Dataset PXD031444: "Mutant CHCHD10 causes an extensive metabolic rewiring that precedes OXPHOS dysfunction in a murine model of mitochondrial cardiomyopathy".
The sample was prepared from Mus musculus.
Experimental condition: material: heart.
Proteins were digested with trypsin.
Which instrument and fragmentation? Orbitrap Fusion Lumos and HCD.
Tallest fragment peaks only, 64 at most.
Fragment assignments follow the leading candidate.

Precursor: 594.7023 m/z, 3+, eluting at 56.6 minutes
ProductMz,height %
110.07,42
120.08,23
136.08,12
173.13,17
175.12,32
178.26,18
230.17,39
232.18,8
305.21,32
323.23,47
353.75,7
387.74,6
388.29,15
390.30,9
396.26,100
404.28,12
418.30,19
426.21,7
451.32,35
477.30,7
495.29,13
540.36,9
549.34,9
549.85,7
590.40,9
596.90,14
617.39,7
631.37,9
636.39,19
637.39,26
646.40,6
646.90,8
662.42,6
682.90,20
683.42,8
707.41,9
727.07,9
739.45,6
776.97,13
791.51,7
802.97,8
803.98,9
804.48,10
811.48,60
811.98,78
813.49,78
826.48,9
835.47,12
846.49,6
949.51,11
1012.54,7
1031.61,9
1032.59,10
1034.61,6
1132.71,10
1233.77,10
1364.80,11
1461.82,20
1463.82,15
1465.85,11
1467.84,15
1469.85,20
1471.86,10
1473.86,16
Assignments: 305.21 cleaved tag | 175.12 y1 | 682.90 y10^2+ | 418.30 b1 | 835.47 b6 | 949.51 b7 | 1364.80 y10 | 1233.77 y9 | 1132.71 y8 | 549.34 b2 | 390.30 a1 | 707.41 b4 | 617.39 y9^2+
Call: [TMTpro]-LMTGAGNILK[TMTpro]R
Posterior probability: 99%
Calculated monoisotopic mass: 1781.0843 Da; Share of listed intensity explained: 17%; Observed mass: 1781.085 Da